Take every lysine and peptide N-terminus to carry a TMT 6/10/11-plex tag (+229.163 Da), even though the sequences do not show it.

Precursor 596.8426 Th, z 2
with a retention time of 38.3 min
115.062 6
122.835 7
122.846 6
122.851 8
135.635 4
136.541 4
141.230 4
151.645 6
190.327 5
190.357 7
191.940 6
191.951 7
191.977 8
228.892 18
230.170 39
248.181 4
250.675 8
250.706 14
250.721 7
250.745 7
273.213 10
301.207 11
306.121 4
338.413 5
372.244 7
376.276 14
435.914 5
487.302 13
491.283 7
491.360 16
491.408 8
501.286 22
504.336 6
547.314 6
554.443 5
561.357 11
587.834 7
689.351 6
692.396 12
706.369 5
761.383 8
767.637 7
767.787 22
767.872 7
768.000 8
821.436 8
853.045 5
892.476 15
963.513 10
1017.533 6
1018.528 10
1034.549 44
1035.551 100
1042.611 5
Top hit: AAEMGQK [0.99]
Monoisotopic mass: 1191.6687 Da
Bond coverage: 6 of 6
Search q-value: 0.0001
Residues whose order the peaks leave open: none
Fragment matches:
ion	m/z
tag ion	230.170
a1	273.213
b1	301.207
b2	372.244
y1	376.276
b3	501.286
y2	504.336
y3	561.357
p-H2O²⁺	587.834
b5	689.351
y4	692.396
y5	821.436
y6	892.476

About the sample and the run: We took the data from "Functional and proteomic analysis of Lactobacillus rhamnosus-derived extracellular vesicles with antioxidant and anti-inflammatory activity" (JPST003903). Derived from Lacticaseibacillus rhamnosus. The sample: strain: BS-Pro-8 (KCTC 15876BP); material: bacterial vesicles (extracellular vesicles and cell-derived vesicles, pooled); method: TMT 6-plex, nano-LC C18, Orbitrap Exploris 480; tmt channels: extracellular vesicles and cell-derived vesicles. Protein digestion was performed with trypsin. Peptide fragmentation: HCD.